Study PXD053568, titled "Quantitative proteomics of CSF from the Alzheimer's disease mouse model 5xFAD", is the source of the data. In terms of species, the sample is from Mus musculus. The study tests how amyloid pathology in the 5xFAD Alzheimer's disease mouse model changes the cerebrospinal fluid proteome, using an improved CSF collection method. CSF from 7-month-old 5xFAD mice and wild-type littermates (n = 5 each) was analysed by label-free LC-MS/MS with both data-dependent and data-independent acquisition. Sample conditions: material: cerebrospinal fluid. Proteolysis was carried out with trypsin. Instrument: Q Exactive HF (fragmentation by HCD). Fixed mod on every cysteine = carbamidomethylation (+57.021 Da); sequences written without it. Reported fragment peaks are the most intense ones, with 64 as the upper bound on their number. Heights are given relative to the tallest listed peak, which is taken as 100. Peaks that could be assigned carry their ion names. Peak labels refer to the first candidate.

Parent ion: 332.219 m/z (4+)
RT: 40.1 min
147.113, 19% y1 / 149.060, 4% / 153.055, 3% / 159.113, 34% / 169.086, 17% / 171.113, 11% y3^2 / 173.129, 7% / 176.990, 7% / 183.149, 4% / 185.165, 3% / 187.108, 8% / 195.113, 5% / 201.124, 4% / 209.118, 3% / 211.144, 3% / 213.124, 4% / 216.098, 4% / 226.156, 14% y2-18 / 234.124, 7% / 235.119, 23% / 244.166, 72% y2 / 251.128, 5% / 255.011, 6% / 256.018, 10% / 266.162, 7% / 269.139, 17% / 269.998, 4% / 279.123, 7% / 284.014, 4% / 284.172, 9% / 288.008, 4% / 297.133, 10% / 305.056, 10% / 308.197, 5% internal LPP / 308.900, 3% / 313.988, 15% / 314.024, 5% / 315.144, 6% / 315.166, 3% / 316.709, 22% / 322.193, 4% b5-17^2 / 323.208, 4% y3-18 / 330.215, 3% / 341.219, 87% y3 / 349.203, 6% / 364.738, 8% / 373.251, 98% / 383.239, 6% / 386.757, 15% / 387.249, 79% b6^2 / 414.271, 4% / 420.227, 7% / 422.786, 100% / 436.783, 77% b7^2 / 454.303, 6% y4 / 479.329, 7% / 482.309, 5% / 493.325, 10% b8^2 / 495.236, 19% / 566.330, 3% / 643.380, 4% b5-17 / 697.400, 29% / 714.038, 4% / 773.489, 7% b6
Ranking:
* RHRPLIVLPPK	99%
Chemical formula: C62H108N20O12
Backbone bonds with an ion: 5 of 10
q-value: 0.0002
Protein's organism: Mus musculus
Order not fixed by the main ion series: R1-I6